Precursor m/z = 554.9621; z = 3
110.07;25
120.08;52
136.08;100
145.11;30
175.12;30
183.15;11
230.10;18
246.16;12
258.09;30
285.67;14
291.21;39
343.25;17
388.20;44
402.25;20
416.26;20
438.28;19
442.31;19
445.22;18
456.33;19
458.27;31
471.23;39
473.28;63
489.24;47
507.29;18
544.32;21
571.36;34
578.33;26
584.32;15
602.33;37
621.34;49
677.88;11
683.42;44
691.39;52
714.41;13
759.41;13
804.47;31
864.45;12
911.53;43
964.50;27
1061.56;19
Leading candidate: [+144.1021]-AGDTIPC[+57.0215]IFQAVAR (near certain)
Chemical formula: C70[13C]3H119N20[15N]O21S
Monoisotopic mass: 1661.8681 Da
Precursor error: -2.2 ppm
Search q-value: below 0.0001
Species: Mus musculus
Observed mass: 1661.864 Da
Fragment assignments:
175.12: y1
246.16: y2
416.26: y4
544.32: y5
691.39: y6
804.47: y7
964.50: y8
1061.56: y9
388.20: b3
489.24: b4
602.33: b5
471.23: b4-H2O
584.32: b5-H2O
120.08: imm F
145.11: tag ion

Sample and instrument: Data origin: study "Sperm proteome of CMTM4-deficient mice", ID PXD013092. Sample organism: Mus musculus. Sample conditions: material: sperm; itraq mix: Cmtm4 knockout and wild type. The proteins had been digested by trypsin. Instrument = Q Exactive.